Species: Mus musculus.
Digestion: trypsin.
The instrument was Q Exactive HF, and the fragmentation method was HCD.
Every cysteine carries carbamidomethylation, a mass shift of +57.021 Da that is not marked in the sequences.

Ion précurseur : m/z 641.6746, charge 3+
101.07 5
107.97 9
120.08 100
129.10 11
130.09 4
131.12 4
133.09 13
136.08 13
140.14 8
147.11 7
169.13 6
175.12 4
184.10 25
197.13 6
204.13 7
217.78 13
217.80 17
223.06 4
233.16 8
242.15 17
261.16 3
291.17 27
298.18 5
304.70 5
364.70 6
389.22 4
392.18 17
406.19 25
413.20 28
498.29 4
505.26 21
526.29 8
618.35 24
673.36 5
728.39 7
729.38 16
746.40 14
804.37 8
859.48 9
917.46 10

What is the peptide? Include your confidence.
YK(+100.02)PVTDLFLQLVDSGK
Estimated confidence: 0.90

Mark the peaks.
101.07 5 [imm(Q)]
107.97 9 [unassigned]
120.08 100 [imm(F)]
129.10 11 [y1-18]
130.09 4 [y1-17]
131.12 4 [unassigned]
133.09 13 [unassigned]
136.08 13 [imm(Y)]
140.14 8 [unassigned]
147.11 7 [y1]
169.13 6 [int PV-28]
175.12 4 [unassigned]
184.10 25 [unassigned]
197.13 6 [int PV]
204.13 7 [y2]
217.78 13 [unassigned]
217.80 17 [unassigned]
223.06 4 [unassigned]
233.16 8 [int LF-28]
242.15 17 [int LQ]
261.16 3 [int LF]
291.17 27 [y3]
298.18 5 [int PVT]
304.70 5 [unassigned]
364.70 6 [y7-18^2]
389.22 4 [unassigned]
392.18 17 [b2]
406.19 25 [y4]
413.20 28 [int PVTD]
498.29 4 [unassigned]
505.26 21 [y5]
526.29 8 [int K(+100.02)PVT]
618.35 24 [y6]
673.36 5 [int PVTDLF]
728.39 7 [y7-18]
729.38 16 [y7-17]
746.40 14 [y7]
804.37 8 [b6]
859.48 9 [y8]
917.46 10 [b7]